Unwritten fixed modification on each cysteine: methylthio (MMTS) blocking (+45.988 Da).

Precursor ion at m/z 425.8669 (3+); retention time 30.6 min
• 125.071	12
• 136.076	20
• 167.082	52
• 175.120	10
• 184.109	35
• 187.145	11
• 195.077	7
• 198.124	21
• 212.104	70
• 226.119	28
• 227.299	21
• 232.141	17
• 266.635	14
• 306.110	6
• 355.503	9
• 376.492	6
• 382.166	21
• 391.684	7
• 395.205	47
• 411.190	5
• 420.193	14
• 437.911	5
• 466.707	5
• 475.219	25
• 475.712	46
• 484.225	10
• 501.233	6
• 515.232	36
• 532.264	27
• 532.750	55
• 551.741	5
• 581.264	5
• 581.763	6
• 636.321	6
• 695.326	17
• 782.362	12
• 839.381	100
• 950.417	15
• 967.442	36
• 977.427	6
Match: PNPQGSYHYGR (99%)
Modifications: none; Calculated mass: 1274.5792 Da; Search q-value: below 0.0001; Observed mass: 1274.579 Da
Ions assigned: Y immonium 136.076 | y(1) 175.120 | a(2) 184.109 | b(2)-NH3 195.077 | internal PQ-CO 198.124 | b(2) 212.104 | internal PQ 226.119 | y(2) 232.141 | y(4)(2+) 266.635 | y(9)(3+) 355.503 | y(6)(2+) 391.684 | y(3) 395.205 | y(7)-H2O(2+) 411.190 | y(7)(2+) 420.193 | y(8)-H2O(2+) 475.219 | y(8)-NH3(2+) 475.712 | y(8)(2+) 484.225 | y(4)-NH3 515.232 | y(4) 532.264 | y(9)(2+) 532.750 | b(6) 581.264 | y(5) 695.326 | y(6) 782.362 | y(7) 839.381 | y(8)-NH3 950.417 | y(8) 967.442

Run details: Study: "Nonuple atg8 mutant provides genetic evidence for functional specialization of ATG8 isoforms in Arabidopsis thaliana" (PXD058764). Organism: Arabidopsis thaliana. Sample conditions: strain: Col-0; material: seedlings, 7-day-old; extract: streptavidin pull-down of biotinylated proteins, on-bead trypsin digest. Digestion of the proteins employed trypsin. The instrument in this experiment was Orbitrap Exploris 480; ions were fragmented by HCD.